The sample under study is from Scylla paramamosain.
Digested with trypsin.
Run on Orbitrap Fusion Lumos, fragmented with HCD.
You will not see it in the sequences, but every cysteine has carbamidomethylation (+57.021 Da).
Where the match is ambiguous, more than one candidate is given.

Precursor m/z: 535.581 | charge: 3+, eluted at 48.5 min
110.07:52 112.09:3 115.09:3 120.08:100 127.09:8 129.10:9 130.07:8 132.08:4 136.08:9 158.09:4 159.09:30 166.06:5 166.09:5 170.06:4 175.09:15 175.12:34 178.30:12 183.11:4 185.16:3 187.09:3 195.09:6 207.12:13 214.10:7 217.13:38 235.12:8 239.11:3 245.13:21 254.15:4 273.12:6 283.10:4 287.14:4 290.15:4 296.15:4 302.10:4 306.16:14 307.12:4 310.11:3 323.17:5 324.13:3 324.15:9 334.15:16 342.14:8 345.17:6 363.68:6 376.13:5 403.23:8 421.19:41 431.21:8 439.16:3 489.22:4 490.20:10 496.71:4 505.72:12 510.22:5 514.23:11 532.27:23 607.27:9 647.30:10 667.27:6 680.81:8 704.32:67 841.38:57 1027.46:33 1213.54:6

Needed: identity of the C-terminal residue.
That is arginine (R).

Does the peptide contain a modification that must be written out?
Negative.

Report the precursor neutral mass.
The m/z less the proton mass (1.00728), all multiplied by 3, is 1603.721 Da.

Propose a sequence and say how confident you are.
FPFWWHGDEIDR (99%)

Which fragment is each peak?
imm(H) at 110.07 | imm(R-NH3) at 112.09 | imm(F) at 120.08 | y1-NH3 at 158.09 | imm(W) at 159.09 | y1 at 175.12 | internal HG at 195.09 | a2 at 217.13 | b2 at 245.13 | y2-NH3 at 273.12 | y2 at 290.15 | internal WH-CO at 296.15 | internal GDE at 302.10 | internal FW-CO at 306.16 | internal HGD at 310.11 | internal WH at 324.15 | internal FW at 334.15 | y3 at 403.23 | y7^2 at 421.19 | internal PFW at 431.21 | internal HGDE at 439.16 | y8-NH3^2 at 505.72 | internal WWH at 510.22 | y8^2 at 514.23 | y4 at 532.27 | y9^2 at 607.27 | y5 at 647.30 | y10^2 at 680.81 | y6 at 704.32 | y7 at 841.38 | y8 at 1027.46 | y9 at 1213.54